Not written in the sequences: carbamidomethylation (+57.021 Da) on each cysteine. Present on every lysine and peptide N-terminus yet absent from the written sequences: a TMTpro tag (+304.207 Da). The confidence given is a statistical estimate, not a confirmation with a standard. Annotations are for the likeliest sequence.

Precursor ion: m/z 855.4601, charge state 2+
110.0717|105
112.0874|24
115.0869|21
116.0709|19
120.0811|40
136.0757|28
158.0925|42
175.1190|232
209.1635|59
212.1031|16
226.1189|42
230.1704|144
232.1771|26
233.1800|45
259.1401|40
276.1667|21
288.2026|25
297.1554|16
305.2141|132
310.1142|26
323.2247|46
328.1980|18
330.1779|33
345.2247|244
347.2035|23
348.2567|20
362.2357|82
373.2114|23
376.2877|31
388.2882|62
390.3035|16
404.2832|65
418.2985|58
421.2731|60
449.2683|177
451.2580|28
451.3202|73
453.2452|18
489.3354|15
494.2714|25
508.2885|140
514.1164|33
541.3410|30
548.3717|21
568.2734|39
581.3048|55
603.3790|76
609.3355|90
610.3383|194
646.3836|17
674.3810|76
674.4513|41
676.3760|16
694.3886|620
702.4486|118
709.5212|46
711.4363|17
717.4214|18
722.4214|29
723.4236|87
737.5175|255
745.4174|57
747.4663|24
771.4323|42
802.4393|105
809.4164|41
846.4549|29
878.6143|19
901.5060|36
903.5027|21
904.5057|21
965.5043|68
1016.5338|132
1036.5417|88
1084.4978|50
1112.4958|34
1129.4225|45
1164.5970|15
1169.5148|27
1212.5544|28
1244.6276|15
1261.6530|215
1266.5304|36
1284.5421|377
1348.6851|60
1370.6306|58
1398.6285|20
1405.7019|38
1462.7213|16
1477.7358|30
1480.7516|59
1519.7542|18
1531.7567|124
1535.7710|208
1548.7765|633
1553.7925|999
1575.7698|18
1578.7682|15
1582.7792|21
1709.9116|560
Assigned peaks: y6 = 694.3886; prec = 1709.9116; y1 = 175.1190; y12 = 1261.6530; b2 = 449.2683; tag ion = 305.2141; b8 = 1016.5338; b6 = 802.4393; y10 = 1036.5417; b1 = 362.2357; b4 = 674.3810; y9 = 965.5043; a2 = 421.2731; y13 = 1348.6851; b5 = 745.4174; y5 = 581.3048; y1-NH3 = 158.0925; y7 = 809.4164; y2-NH3 = 259.1401; imm. F = 120.0811; PQAGVD internal = 568.2734; b7 = 901.5060; y3-NH3 = 330.1779; prec-H2O++ = 846.4549; y4 = 494.2714; imm. R-NH3 = 112.0874; y3 = 347.2035; y2 = 276.1667; a5 = 717.4214; PQAGV internal = 453.2452; a4 = 646.3836; PQA internal = 297.1554; y6-H2O = 676.3760; y12-NH3 = 1244.6276; y11 = 1164.5970
What it could be:
  GSPQAGVDLSFATR (99%)
PTMs: only the fixed ones
Precursor error: -0.7 ppm
Intensity explained: 37%
Bonds covered: 13 of 13
Protein's organism: Homo sapiens

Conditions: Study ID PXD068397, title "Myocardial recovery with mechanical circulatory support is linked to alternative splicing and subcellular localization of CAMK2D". The sample was taken from Homo sapiens. The protease here was trypsin. The instrument used was Q Exactive HF-X. Fragments with a clear isotope pattern were recalculated as singly charged ions.